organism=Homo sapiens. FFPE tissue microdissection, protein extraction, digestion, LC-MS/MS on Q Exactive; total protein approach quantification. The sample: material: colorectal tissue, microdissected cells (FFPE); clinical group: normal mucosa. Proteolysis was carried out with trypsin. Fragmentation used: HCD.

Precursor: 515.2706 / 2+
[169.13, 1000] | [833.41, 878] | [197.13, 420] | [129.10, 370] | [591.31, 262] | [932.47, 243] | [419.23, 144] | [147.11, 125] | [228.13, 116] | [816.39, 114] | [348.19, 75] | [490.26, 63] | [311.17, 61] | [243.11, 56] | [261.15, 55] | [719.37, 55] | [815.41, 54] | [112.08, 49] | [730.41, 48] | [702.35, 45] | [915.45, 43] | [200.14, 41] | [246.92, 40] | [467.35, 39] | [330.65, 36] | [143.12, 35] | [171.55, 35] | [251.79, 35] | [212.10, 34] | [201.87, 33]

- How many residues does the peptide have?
  Peptide length = 10 residues.

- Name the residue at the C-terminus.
  Lysine, symbol K.

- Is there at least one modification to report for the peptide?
  The answer is no.

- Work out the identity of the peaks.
  129.10 [y1-H2O], 147.11 [y1], 169.13 [a2], 197.13 [b2], 243.11 [int(NQ)], 261.15 [y2], 311.17 [b3], 348.19 [y3], 419.23 [y4], 490.26 [y5], 591.31 [y6], 702.35 [y7-NH3], 719.37 [y7], 815.41 [y8-H2O], 816.39 [y8-NH3], 833.41 [y8], 915.45 [y9-NH3], 932.47 [y9]

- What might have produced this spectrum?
  PVNQTAASNK
Conf.: 99%

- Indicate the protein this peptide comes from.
  Zinc finger CCCH domain-containing protein 14 (ZC3H14, Q6PJT7), residues 546 to 555.

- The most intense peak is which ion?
  m/z 169.13 is a2: the first 2 residues (PV), charge 1+, minus CO.